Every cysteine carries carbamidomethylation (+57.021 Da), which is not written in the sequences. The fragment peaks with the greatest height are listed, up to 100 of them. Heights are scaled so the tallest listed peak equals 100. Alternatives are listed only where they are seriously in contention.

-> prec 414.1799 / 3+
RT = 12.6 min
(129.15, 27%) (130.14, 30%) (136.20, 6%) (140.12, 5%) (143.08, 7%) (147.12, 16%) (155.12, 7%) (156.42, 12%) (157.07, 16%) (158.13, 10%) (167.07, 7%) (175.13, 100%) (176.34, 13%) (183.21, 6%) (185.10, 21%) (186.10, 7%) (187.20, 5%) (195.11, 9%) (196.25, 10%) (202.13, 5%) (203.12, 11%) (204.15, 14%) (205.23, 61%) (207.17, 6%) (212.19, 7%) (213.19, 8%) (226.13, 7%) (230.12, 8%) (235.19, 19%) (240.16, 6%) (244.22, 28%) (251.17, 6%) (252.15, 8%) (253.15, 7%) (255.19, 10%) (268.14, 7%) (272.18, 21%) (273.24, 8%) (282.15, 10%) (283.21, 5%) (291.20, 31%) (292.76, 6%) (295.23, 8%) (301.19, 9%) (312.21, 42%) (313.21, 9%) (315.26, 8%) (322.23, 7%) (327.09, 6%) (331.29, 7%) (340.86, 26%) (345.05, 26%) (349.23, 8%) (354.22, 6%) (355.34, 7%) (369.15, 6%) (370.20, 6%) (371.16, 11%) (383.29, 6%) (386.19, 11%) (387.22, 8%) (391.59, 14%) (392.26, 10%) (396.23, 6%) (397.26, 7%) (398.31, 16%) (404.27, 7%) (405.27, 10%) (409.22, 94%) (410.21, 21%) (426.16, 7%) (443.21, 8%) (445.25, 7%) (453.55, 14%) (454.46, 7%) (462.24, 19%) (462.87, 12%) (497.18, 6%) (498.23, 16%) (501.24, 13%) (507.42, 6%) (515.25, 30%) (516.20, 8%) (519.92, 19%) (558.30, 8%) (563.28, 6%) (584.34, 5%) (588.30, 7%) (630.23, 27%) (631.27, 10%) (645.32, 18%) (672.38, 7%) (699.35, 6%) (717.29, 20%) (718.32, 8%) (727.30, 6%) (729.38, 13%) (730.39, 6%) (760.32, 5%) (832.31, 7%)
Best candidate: DSDQDRDPHR (0.99)
Chemical formula: C47H73N19O21
Calculated mass: 1239.5228 Da
Share of listed intensity explained: 37%
From protein: Caveolin-2 (CAV2, P51636)
Residues: 35-44
Taxon: Homo sapiens
Peptide ends: one end was not made by the enzyme
Fragment assignments: y1-H2O or y2^2+ = 157.07, y1 = 175.13, b2-H2O = 185.10, b2 = 203.12, y3^2+ = 205.23, y2 = 312.21, y5^2+ = 340.86, y3-NH3 = 392.26, y6^2+ = 398.31, y3 = 409.22, y3 isotope = 410.21, y7^2+ = 462.24, y8^2+ = 519.92, y9^2+ = 563.28, b6 = 717.29, b6 isotope = 718.32, b7 = 832.31

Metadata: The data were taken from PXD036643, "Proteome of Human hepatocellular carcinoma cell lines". Source species: Homo sapiens. Recorded for this sample: run type: fraction series; strain: HCCLM3; material: cultured cells; health: hepatocellular carcinoma; medium: DMEM with 10% fetal bovine serum; extract: whole-cell lysate tryptic peptides, high-pH reversed-phase fractionated; fraction: 1. Digested with trypsin. The instrument was Q Exactive HF, and the fragmentation method was HCD. The fragment scans are low resolution (about ±0.5 m/z).